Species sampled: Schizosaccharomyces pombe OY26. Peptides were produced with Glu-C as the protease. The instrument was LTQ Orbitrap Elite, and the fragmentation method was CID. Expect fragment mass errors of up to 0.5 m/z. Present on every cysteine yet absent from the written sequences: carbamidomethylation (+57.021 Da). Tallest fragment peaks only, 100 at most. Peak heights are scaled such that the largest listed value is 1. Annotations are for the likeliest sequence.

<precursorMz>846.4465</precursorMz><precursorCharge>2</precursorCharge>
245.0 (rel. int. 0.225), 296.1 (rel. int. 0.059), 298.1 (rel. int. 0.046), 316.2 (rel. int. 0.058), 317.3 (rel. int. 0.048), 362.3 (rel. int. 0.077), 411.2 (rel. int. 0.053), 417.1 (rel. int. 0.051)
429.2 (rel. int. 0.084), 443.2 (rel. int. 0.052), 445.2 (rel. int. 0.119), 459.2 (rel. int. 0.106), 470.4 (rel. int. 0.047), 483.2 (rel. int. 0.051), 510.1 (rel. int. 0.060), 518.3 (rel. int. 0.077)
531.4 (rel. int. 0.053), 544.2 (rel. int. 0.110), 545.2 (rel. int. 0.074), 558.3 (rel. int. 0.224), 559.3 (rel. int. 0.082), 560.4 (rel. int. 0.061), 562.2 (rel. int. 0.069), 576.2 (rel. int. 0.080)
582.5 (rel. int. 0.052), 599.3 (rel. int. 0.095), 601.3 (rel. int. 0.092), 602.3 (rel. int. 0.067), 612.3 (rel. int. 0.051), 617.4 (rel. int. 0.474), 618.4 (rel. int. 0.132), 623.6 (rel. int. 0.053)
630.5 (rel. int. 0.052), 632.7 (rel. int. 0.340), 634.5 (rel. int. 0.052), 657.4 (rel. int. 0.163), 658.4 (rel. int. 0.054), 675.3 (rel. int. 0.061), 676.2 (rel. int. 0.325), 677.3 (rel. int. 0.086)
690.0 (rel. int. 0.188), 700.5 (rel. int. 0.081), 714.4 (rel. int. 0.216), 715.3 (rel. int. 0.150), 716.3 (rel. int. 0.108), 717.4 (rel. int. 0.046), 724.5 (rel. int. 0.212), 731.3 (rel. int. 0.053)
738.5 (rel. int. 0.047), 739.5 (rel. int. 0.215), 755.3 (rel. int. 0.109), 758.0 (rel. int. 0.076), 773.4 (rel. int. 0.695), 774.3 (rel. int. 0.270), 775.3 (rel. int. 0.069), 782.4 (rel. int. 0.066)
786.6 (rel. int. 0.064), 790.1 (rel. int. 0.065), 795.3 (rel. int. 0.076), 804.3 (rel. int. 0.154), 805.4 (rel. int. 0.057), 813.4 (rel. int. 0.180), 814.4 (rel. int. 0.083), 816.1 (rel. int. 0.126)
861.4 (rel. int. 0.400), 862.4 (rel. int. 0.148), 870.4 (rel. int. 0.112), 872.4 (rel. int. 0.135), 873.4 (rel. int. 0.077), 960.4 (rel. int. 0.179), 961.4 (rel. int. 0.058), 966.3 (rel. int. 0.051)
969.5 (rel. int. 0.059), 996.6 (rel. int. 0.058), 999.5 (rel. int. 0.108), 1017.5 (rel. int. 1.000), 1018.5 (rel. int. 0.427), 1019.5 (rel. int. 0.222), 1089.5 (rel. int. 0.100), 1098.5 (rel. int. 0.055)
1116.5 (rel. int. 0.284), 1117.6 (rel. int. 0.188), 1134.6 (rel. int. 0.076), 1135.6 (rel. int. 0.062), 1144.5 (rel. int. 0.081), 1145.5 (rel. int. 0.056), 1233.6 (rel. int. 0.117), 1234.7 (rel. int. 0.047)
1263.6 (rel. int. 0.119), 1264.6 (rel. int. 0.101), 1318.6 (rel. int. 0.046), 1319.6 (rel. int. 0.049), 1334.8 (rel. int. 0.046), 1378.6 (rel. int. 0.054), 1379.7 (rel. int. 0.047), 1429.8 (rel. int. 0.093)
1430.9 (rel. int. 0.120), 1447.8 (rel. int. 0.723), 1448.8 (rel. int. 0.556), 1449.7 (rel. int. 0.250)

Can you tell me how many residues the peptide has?
16 residues long.

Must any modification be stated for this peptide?
Negative.

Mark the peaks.
245.0: y2 +PE | 676.2: y6 | 804.3: y7 +K | 861.4: y8 +G | 960.4: y9 +V | 1017.5: y10 +G | 1116.5: y11 +V | 1263.6: y12 +F | 632.7: y12++ | 1378.6: y13 +D | 690.0: y13++ | 739.5: y14++ +V | 429.2: b4 | 576.2: b5 +F | 675.3: b6 +V | 1318.6: b13 | 1447.8: b14 +E | 724.5: b14++ | 773.4: b15++ +P | 1098.5: y11-H2O | 296.1: b3-H2O | 411.2: b4-H2O | 558.3: b5-H2O | 657.4: b6-H2O | 714.4: b7-H2O | 813.4: b8-H2O | 870.4: b9-H2O | 999.5: b10-NH3 | 1429.8: b14-H2O | 559.3: b5-H2O isotope | 658.4: b6-H2O isotope | 677.3: y6 isotope | 805.4: y7 isotope | 814.4: b8-H2O isotope | 862.4: y8 isotope | 961.4: y9 isotope | 1018.5: y10 isotope | 1117.6: y11 isotope | 1264.6: y12 isotope | 1379.7: y13 isotope | 1448.8: b14 isotope

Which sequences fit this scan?
LTVDFVGVGKKSSEPE
Confidence: 0.99

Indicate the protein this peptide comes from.
Small ribosomal subunit protein RACK1 (cpc2, Q10281), residues 270 to 285.

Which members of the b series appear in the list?
b4, b5, b6, b13, b14 and b15.